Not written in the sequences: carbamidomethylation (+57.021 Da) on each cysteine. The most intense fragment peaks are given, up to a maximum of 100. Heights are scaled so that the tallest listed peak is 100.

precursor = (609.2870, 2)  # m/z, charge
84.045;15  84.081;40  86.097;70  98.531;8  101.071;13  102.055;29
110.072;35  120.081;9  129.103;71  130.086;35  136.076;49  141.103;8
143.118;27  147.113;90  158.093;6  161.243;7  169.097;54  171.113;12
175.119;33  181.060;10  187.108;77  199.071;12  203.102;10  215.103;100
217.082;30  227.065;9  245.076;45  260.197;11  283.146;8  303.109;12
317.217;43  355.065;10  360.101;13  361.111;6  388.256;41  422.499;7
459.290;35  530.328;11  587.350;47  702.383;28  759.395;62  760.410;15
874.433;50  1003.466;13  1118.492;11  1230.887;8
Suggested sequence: VDEDGN[Deamidated]GAAAGLK 99%
Mods: deamidation on N6; Mass error: +1.9 ppm; Cleavages seen: 12 of 12; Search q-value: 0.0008; Neutral mass: 1216.559 Da
Peak annotations:
- 215.103: b2
- 147.113: y1
- 187.108: a2
- 129.103: y1-H2O
- 86.097: immonium L/I
- 759.395: y9
- 874.433: y10
- 587.350: y7
- 245.076: int. DE
- 317.217: y3
- 388.256: y4
- 84.081: immonium K-NH3
- 459.290: y5
- 130.086: y1-NH3
- 217.082: int. DE-CO
- 102.055: immonium E
- 702.383: y8
- 143.118: int. GL-CO
- 84.045: immonium E-H2O
- 1003.466: y11
- 360.101: int. DED
- 171.113: int. GL
- 1118.492: y12
- 260.197: y2
- 530.328: y6
- 227.065: int. DE-H2O

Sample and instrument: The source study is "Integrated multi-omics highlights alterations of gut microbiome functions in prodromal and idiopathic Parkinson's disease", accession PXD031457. Sample details: organism: human gut metagenome; material: feces. Digestion protease: trypsin. Recorded on Q Exactive HF.